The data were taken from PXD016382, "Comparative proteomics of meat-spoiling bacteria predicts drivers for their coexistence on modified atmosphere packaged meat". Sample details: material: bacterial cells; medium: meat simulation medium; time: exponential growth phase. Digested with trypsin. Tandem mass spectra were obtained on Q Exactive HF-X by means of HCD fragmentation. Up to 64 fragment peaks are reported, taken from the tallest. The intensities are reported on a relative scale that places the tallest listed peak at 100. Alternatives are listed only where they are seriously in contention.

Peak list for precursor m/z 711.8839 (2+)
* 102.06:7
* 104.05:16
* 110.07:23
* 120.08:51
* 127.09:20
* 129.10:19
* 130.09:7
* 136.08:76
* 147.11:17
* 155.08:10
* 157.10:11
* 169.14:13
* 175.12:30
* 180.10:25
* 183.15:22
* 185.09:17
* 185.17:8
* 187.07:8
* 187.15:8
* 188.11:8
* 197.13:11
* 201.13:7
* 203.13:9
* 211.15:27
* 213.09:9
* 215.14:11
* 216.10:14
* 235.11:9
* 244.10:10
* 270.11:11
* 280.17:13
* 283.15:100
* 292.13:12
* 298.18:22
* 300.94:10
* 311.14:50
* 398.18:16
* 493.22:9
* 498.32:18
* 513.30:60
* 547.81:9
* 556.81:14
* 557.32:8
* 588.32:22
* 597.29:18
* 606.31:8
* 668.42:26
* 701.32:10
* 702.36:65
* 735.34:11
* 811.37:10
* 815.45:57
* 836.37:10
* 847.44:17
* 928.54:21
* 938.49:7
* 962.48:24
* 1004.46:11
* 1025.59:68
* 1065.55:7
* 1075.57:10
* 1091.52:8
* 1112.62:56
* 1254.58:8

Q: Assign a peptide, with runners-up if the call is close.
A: YFSPLINGQLDR
ID confidence: very high

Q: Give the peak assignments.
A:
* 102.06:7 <?>
* 104.05:16 <?>
* 110.07:23 <?>
* 120.08:51 <imm(F)>
* 127.09:20 <?>
* 129.10:19 <?>
* 130.09:7 <?>
* 136.08:76 <imm(Y)>
* 147.11:17 <?>
* 155.08:10 <?>
* 157.10:11 <int SP-CO>
* 169.14:13 <?>
* 175.12:30 <y1>
* 180.10:25 <?>
* 183.15:22 <int PL-CO>
* 185.09:17 <int SP>
* 185.17:8 <?>
* 187.07:8 <?>
* 187.15:8 <?>
* 188.11:8 <?>
* 197.13:11 <?>
* 201.13:7 <?>
* 203.13:9 <?>
* 211.15:27 <int PL>
* 213.09:9 <?>
* 215.14:11 <?>
* 216.10:14 <?>
* 235.11:9 <int FS>
* 244.10:10 <?>
* 270.11:11 <?>
* 280.17:13 <int SPL-H2O>
* 283.15:100 <a2>
* 292.13:12 <?>
* 298.18:22 <int SPL>
* 300.94:10 <?>
* 311.14:50 <b2>
* 398.18:16 <b3>
* 493.22:9 <?>
* 498.32:18 <?>
* 513.30:60 <y9++>
* 547.81:9 <y10-H2O++>
* 556.81:14 <y10++>
* 557.32:8 <?>
* 588.32:22 <y5>
* 597.29:18 <?>
* 606.31:8 <?>
* 668.42:26 <?>
* 701.32:10 <?>
* 702.36:65 <y6>
* 735.34:11 <?>
* 811.37:10 <?>
* 815.45:57 <y7>
* 836.37:10 <?>
* 847.44:17 <?>
* 928.54:21 <y8>
* 938.49:7 <?>
* 962.48:24 <?>
* 1004.46:11 <?>
* 1025.59:68 <y9>
* 1065.55:7 <?>
* 1075.57:10 <?>
* 1091.52:8 <?>
* 1112.62:56 <y10>
* 1254.58:8 <?>
Likely co-fragmented peptide: GPDDEGYFYEDHISMGFR/3 at m/z 712.31, with b2 155.08, b3 270.11, y5 597.29, y9 1091.52, y10 1254.58